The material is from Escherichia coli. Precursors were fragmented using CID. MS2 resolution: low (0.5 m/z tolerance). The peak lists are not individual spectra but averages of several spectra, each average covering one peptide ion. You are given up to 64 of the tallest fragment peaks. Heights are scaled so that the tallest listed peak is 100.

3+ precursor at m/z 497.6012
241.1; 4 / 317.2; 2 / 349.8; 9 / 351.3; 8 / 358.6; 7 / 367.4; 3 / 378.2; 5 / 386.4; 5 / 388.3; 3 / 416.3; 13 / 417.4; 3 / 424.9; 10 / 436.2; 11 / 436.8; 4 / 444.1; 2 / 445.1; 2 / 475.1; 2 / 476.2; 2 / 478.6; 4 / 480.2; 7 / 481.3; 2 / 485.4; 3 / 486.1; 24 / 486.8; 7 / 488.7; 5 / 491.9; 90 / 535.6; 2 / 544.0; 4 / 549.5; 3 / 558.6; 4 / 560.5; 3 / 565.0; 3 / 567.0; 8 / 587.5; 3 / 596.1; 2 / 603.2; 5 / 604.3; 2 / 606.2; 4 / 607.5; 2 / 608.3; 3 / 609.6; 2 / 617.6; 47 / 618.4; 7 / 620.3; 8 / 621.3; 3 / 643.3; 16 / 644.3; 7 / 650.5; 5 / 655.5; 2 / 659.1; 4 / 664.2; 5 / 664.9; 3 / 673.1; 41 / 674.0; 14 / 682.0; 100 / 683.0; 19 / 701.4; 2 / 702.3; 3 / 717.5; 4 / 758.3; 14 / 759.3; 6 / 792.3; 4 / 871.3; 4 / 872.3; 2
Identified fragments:
317.2  y3 +GLK
480.2  y4 +Y
643.3  y5 +Y
758.3  y6 +D
871.3  y7 +L
436.2  y7++
617.6  y10++ +FSK
682.0  y11++ +E
620.3  b5
424.9  b7++ +LD
673.1  b11++
491.9  p-H2O+++
481.3  y4 iso1
621.3  b5 iso1
644.3  y5 iso1
759.3  y6 iso1
872.3  y7 iso1
Top hit: KEFSKLDYYGLK
Posterior probability: 0.99
Modifications: none
Chemical formula: C71H107N15O20
Theoretical neutral mass: 1489.7817 Da
Backbone bonds with an ion: 8 of 11
Order taken from the database: F3-K5, G10-L11